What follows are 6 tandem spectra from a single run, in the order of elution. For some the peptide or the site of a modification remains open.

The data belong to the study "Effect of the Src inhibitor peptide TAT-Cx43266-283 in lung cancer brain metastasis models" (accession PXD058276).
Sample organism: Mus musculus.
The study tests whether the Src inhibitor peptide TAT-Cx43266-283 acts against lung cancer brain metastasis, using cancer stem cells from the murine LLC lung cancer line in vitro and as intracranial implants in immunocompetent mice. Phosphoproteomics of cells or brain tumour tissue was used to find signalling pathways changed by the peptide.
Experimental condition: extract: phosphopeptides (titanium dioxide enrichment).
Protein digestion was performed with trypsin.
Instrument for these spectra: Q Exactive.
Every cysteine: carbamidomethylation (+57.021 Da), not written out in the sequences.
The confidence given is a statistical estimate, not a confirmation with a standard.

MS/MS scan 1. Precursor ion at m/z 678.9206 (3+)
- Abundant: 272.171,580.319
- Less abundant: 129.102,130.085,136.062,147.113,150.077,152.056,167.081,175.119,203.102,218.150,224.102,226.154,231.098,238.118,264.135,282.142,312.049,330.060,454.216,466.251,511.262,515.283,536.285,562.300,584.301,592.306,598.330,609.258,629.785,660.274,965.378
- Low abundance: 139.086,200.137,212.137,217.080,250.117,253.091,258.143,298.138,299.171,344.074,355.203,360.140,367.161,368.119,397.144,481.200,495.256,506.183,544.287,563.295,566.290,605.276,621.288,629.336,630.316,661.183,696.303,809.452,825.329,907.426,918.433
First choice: HDDLQTDES[Phospho]SMDDGHPR (60%); alternatively HDDLQTDESS[Phospho]MDDGHPR (35%)
Assigned peaks (top candidate): 272.171 [y2], 175.119 [y1], 466.251 [y4], 609.258 [b5], 282.142 [y5-18^2+], 696.303 [y6], 825.329 [b7], 481.200 [b4], 253.091 [b2], 368.119 [b3]

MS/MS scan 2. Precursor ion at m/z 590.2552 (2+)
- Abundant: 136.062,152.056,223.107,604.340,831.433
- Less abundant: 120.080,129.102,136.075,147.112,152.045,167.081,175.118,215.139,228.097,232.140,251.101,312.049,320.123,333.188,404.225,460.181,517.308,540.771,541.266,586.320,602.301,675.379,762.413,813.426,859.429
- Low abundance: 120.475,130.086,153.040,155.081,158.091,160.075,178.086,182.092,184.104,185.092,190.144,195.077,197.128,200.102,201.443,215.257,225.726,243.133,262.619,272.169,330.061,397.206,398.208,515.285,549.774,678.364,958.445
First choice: SYS[Phospho]SASLASAR (98%)
Chemical formula: C45H75N14O21P
Calculated monoisotopic mass: 1178.4969 Da
Order not fixed by the main ion series: S1-Y2, S9-A10
Assigned peaks: 223.107 [a2], 604.340 [y6], 831.433 [y9-98], 175.118 [y1], 675.379 [y7], 136.075 [immonium Y], 762.413 [y8], 404.225 [y4], 517.308 [y5], 333.188 [y3], 320.123 [b3-98], 251.101 [b2], 541.266 [p-98^2+], 158.091 [y1-17]

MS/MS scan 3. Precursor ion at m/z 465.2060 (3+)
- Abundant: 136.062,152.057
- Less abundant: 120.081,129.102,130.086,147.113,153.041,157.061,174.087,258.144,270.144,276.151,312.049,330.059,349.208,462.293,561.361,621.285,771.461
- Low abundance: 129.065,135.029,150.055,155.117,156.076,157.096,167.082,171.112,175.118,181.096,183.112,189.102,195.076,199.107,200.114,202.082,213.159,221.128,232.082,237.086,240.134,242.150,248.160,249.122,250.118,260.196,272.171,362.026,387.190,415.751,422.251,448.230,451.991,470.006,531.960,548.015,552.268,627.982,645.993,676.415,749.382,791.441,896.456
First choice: NSPTFKS[Phospho]FEEK (80%); alternatively NS[Phospho]PTFKSFEEK (15%)
Assigned peaks (top candidate): 129.102 [y1-18], 147.113 [y1], 174.087 [a2], 621.285 [y5-98], 258.144 [y2-18], 130.086 [y1-17], 120.081 [immonium F], 276.151 [y2], 202.082 [b2], 552.268 [y4], 749.382 [y6-98], 387.190 [y3-18], 896.456 [y7-98]

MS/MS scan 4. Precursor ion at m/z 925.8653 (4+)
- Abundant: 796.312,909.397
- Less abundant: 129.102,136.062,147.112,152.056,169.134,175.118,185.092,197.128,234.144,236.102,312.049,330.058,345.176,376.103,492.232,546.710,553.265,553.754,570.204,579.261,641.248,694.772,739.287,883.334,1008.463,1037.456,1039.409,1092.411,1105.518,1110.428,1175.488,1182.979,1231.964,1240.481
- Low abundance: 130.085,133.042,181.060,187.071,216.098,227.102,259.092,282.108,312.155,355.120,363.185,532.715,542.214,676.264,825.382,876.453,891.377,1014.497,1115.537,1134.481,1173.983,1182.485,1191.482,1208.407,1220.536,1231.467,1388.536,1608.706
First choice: SQGCHPESSS[Phospho]APSS[Phospho]PDALHTDTADPVLGCSEESK (35%); alternatively SQGCHPESS[Phospho]SAPSS[Phospho]PDALHTDTADPVLGCSEESK (35%); alternatively SQGCHPESSS[Phospho]APS[Phospho]SPDALHTDTADPVLGCSEESK (10%); alternatively SQGCHPESS[Phospho]SAPS[Phospho]SPDALHTDTADPVLGCSEESK (10%)
Assigned peaks (top candidate): 796.312 [b7], 909.397 [y8], 1105.518 [y10], 169.134 [int(PV-28)], 197.128 [int(PV)], 1110.428 [b11-98], 129.102 [y1-18], 739.287 [y6], 553.265 [y10^2+], 570.204 [b5], 579.261 [y5], 234.144 [y2], 1008.463 [y9], 883.334 [b8], 1231.964 [b23-18^2+], 345.176 [y3-18], 147.112 [y1], 492.232 [y4], 185.092 [int(PS)], 216.098 [b2], 312.155 [int(DPV)], 363.185 [y3], 1208.407 [b11], 542.214 [a5], 259.092 [int(EE)], 130.085 [y1-17], 355.120 [int(GCH)], 227.102 [int(PE)], 891.377 [y8-18], 133.042 [immonium C(cam)], 1608.706 [y15], 187.071 [int(DA)], 1220.536 [y11]

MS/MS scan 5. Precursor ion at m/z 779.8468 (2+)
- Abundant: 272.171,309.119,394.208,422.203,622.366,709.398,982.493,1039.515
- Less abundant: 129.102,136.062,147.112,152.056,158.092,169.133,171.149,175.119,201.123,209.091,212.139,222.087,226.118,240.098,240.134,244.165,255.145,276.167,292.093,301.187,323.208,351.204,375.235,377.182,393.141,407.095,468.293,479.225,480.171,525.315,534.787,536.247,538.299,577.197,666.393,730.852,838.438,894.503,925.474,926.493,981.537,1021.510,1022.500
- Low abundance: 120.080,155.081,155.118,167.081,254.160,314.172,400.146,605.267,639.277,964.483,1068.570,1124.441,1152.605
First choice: [Gln->pyro-Glu]-QQS[Phospho]LGGSESPGPVPR (99%)
Chemical formula: C62H100N19O26P
Calculated monoisotopic mass: 1557.6825 Da
Order not fixed by the main ion series: Q1-Q2, P12-V13
Assigned peaks: 272.171 [y2], 622.366 [y6], 1039.515 [y11], 309.119 [b3-98], 709.398 [y7], 422.203 [b4-98], 982.493 [y10], 175.119 [y1], 479.225 [b5-98], 925.474 [y9], 407.095 [b3], 240.098 [b2], 838.438 [y8], 536.247 [b6-98], 730.852 [p-98^2+], 1021.510 [y11-18], 222.087 [b2-18], 525.315 [y5], 577.197 [b5], 255.145 [y2-17], 468.293 [y4], 351.204 [int(PGPV)], 158.092 [y1-17], 155.081 [int(PG)], 1152.605 [y12], 964.483 [y10-18], 254.160 [y2-18]

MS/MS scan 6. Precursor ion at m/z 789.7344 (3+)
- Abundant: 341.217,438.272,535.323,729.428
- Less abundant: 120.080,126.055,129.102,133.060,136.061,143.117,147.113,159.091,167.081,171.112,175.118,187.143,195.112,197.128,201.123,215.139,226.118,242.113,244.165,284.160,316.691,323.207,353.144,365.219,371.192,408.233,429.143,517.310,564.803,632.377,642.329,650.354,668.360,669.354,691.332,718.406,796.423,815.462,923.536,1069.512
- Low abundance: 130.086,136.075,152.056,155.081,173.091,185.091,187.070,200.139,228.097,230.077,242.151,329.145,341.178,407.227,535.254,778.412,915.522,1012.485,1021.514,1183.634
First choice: TLSS[Phospho]PSLQTDGLTASVPPPPPPK (40%); alternatively TLS[Phospho]SPSLQTDGLTASVPPPPPPK (25%); alternatively TLSSPS[Phospho]LQTDGLTASVPPPPPPK (15%); alternatively TLSSPSLQTDGLT[Phospho]ASVPPPPPPK (10%)
Assigned peaks (top candidate): 535.323 [y5], 729.428 [y7], 341.217 [y3], 438.272 [y4], 365.219 [y7^2+], 244.165 [y2], 632.377 [y6], 187.143 [a2], 215.139 [b2], 195.112 [int(PP)], 129.102 [y1-18], 147.113 [y1], 796.423 [b8-98], 323.207 [y3-18], 668.360 [b7-98], 1069.512 [b11-98], 371.192 [b4-98], 284.160 [b3-18], 171.112 [y3^2+], 316.691 [y6^2+], 197.128 [b2-18], 167.081 [int(PS-18)], 201.123 [int(LS)], 155.081 [int(TA-18)], 185.091 [int(PS)], 915.522 [y9], 173.091 [int(TA)], 130.086 [y1-17], 242.151 [int(LQ)], 1012.485 [b10-98]